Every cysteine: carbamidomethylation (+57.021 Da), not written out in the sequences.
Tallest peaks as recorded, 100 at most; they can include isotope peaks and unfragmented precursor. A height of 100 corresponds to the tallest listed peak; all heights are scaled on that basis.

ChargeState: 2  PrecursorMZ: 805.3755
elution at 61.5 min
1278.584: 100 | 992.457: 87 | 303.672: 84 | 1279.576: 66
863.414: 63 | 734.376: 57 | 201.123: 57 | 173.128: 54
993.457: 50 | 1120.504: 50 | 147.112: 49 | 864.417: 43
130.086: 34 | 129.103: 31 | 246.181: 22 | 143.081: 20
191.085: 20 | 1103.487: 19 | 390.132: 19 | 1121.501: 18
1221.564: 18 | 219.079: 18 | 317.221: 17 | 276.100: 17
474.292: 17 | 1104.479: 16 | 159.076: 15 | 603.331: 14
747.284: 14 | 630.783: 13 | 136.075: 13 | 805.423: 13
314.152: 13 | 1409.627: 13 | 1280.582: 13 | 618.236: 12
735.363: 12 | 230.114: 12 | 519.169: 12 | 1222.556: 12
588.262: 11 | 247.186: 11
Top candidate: ISMGTQEEMEEVVK (confident, 99%)
Modified residues: none
Monoisotopic mass: 1608.7375 Da
Explained intensity: 80%
Backbone bonds with an ion: 11 of 13
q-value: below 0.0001
Organism: Streptococcus mutans
Observed mass: 1608.736 Da
Peak identities:
mz,ion
147.112,y1
246.181,y2
474.292,y4
603.331,y5
734.376,y6
863.414,y7
992.457,y8
1120.504,y9
1221.564,y10
1278.584,y11
1409.627,y12
201.123,b2
129.103,y1-H2O
130.086,y1-NH3
1103.487,y9-NH3
630.783,y11-H2O++
314.152,b3-H2O
173.128,a2
159.076,int(GT)
191.085,int(SM-CO)
219.079,int(SM)
230.114,int(TQ)
276.100,int(SMG)
390.132,int(EEM)
864.417,y7 isotope
993.457,y8 isotope
1121.501,y9 isotope
1279.576,y11 isotope
1280.582,y11 2nd isotope

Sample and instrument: The sample was sourced from Streptococcus mutans serotype C. Sample conditions: material: cytoplasmic membrane; medium: Terleckyj defined medium; genotype: wild type. Protease: trypsin. Instrument: Q Exactive HF.